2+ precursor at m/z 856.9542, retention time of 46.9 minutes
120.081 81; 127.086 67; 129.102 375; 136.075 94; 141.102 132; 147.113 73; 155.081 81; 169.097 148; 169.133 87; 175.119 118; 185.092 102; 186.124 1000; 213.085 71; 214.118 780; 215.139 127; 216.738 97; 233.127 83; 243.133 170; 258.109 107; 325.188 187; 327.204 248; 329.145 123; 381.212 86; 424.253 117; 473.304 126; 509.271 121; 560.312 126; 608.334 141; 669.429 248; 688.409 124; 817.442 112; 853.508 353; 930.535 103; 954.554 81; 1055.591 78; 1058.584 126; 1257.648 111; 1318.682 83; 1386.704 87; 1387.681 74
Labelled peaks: y1-H2O+ (129.102), y1+ (147.113), internal-PS (185.092), a2+ (186.124), b2+ (214.118), internal-IE-CO (215.139), internal-IE (243.133), internal-PVQ (325.188), b3+ (327.204), internal-PSPV (381.212), internal-PVQV (424.253), y4+ (473.304), internal-PSPVQ (509.271), internal-PSPVQV (608.334), y6+ (669.429), y8+ (853.508), y9+ (954.554), y10+ (1055.591), y12+ (1257.648), y13+ (1386.704)
Rank 1: NVIESDTTPSPVQVVK - 0.99
Theoretical neutral mass: 1711.8992 Da
Precursor error: -3.1 ppm
Explained intensity: 69%

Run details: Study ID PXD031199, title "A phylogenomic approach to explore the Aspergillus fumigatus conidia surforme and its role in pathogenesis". Experimental condition: material: conidial surface peptides (trypsin shaving); medium: potato dextrose agar. Digestion: trypsin. The mass spectrometer was Q Exactive HF.